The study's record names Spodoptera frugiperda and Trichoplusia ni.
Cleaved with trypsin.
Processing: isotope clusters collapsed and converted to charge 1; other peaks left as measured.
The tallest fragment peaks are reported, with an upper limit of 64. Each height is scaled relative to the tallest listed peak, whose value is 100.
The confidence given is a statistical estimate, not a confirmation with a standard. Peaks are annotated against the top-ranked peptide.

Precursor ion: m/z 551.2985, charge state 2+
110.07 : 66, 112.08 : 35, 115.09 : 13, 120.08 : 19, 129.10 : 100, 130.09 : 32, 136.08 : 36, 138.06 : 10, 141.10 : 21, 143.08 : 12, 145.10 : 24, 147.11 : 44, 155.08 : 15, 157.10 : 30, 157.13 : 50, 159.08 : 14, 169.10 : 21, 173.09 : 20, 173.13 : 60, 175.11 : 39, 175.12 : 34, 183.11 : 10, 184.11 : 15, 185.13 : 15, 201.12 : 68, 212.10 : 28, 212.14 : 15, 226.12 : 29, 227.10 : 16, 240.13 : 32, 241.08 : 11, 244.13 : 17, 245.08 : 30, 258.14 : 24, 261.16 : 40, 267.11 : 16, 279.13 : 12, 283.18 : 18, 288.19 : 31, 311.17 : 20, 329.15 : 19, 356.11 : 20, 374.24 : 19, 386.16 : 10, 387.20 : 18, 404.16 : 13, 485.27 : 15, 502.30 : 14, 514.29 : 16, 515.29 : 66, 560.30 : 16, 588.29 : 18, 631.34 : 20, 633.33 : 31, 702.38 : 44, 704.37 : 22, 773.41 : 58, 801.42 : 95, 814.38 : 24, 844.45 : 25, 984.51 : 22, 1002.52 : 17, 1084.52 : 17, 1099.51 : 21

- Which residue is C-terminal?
  Lysine (K)

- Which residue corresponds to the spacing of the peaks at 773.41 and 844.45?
  The interval measures 71.04 and matches alanine (A), residue mass 71.04.

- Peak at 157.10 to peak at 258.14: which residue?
  gap=101.04; residue=threonine (T); residue mass=101.05

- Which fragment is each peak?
  a2: 129.10
y1-NH3: 130.09
y1: 147.11
b2: 157.10
b3-H2O: 240.13
y2-NH3: 244.13
b3: 258.14
y2: 261.16
b4-H2O: 311.17
internal AEQ: 329.15
y3: 374.24
y4-NH3: 485.27
y4: 502.30
y5: 631.34
y6: 702.38
y7: 773.41
y8: 844.45
y10-H2O: 984.51
y10: 1002.52

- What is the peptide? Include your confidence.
  VGTAAAEQLNK
Estimated confidence: very strong

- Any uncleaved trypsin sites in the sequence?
  It has none.